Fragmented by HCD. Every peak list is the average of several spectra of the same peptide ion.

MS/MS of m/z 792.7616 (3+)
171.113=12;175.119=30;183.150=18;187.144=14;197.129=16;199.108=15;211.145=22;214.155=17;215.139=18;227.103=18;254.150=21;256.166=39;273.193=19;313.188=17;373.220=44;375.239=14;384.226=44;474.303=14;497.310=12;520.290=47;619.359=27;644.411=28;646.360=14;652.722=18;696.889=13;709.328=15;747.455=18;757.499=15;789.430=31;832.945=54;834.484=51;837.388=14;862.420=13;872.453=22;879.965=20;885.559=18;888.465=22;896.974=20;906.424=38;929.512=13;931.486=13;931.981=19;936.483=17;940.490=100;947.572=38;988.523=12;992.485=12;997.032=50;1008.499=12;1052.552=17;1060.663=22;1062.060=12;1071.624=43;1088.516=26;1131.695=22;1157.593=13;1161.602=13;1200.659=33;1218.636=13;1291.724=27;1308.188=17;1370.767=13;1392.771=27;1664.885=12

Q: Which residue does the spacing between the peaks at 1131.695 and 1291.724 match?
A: The peaks are 160.029 apart, matching cysteine (C) with carbamidomethylation with residue mass 160.031.

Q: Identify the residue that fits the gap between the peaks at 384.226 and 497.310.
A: The step is 113.084; leucine or isoleucine (L/I) has residue mass 113.084 and matches it.

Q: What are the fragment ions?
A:
175.12  y1 +R
373.22  y3 +PT
520.29  y4 +F
619.36  y5 +V
747.46  y6 +K
834.48  y7 +S
947.57  y8 +L
1060.66  y9 +L
1131.70  y10 +A
1291.72  y11 +C[Carbamidomethyl]
646.36  y11++
1392.77  y12 +T
696.89  y12++
789.43  y14++ +GQ
1664.89  y15 +S
832.95  y15++
896.97  y16++ +Q
940.49  y17++ +S
997.03  y18++ +I
256.17  b3 +AAL
384.23  b4 +Q
497.31  b5 +I
888.47  y16-NH3++
931.49  y17-H2O++
931.98  y17-NH3++
988.52  y18-NH3++
1052.55  y19-NH3++
171.11  internal PT-CO
199.11  internal PT
313.19  internal ALQ
375.24  internal KVF

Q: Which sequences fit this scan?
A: AALQISQSGQTC[Carbamidomethyl]ALLSKVFPTR
Assignment confidence: firm, 99%
Lower-ranked matches: none found

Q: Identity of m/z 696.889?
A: Identity of m/z 696.889: y12++ - the last 12 residues (TCALLSKVFPTR), charge 2+.

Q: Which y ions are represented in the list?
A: y1, y3, y4, y5, y6, y7, y8, y9, y10, y11, y12, y14, y15, y16, y17 and y18.